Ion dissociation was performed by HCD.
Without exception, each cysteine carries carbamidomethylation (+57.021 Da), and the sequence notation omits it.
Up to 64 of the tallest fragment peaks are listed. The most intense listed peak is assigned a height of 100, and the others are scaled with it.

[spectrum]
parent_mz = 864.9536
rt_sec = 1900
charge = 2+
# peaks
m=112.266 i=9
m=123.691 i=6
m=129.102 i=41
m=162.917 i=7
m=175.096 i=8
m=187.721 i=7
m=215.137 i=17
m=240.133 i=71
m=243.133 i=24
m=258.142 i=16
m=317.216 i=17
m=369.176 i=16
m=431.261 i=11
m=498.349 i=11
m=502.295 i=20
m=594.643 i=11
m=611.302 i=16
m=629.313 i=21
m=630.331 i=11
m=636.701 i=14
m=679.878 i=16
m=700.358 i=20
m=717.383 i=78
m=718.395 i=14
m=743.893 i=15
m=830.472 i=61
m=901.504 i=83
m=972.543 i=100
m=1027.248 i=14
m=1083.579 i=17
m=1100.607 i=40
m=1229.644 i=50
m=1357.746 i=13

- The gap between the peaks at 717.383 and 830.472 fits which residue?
  The spacing of 113.089 matches leucine or isoleucine (L/I), whose residue mass is 113.084.

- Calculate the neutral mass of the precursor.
  (m/z − 1.00728) × 2 = 1727.893 Da.

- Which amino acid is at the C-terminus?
  K, lysine.

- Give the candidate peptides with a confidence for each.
  LEEKEQAALSQANGIK
Conf.: firm

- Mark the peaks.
  317.216 y(3); 431.261 y(4); 502.295 y(5); 717.383 y(7); 830.472 y(8); 901.504 y(9); 972.543 y(10); 1100.607 y(11); 1229.644 y(12); 1357.746 y(13); 743.893 y(14)²⁺; 243.133 b(2); 629.313 b(5); 129.102 y(1)-H2O; 700.358 y(7)-NH3; 1083.579 y(11)-NH3; 611.302 b(5)-H2O; 215.137 a(2); 240.133 internal-EK-H2O; 258.142 internal-EK

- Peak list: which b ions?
  b2 and b5.

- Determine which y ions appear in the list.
  y3, y4, y5, y7, y8, y9, y10, y11, y12, y13 and y14.

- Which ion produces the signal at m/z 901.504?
  The peak at m/z 901.504 is the ion y(9), which here means the last 9 residues (ALSQANGIK), charge 1+.

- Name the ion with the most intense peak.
  m/z 972.543 is due to y(10), that is, the last 10 residues (AALSQANGIK), charge 1+.